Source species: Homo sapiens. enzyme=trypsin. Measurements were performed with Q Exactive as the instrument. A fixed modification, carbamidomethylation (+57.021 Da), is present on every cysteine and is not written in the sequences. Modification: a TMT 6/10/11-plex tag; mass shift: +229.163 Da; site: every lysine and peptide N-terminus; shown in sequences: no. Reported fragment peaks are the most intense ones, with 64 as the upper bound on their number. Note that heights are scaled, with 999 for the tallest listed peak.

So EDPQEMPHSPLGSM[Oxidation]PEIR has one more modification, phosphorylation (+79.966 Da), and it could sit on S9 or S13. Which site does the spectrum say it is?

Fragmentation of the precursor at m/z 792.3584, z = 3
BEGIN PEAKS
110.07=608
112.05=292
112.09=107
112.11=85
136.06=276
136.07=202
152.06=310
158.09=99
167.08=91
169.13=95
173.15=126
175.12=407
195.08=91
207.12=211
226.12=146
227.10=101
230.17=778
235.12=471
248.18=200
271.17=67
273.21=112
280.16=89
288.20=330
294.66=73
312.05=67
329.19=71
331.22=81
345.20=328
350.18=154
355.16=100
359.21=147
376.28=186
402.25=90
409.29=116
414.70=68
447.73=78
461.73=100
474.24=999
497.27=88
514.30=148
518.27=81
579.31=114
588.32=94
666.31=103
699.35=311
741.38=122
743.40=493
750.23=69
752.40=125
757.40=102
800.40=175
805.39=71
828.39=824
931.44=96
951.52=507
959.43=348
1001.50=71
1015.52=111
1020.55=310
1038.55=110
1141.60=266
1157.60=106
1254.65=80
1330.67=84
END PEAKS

Site = S9; peptide = EDPQEMPHS[Phospho]PLGSM[Oxidation]PEIR. Placement on S9 fits y7 at 805.39 and y9 at 1015.52; placement on S13 does not.

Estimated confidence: 0.99
Assignments: 110.07 is imm(H), 112.09 is imm(R-NH3), 158.09 is y1-NH3, 175.12 is y1, 230.17 is tag ion, 271.17 is y2-NH3, 288.20 is y2, 331.22 is a1, 355.16 is PQE internal, 359.21 is b1, 474.24 is b2, 497.27 is y4-NH3, 514.30 is y4, 699.35 is b4, 741.38 is y7-CH4SO, 800.40 is a5, 805.39 is y7, 828.39 is b5, 931.44 is a6, 951.52 is y9-CH4SO, 959.43 is b6, 1015.52 is y9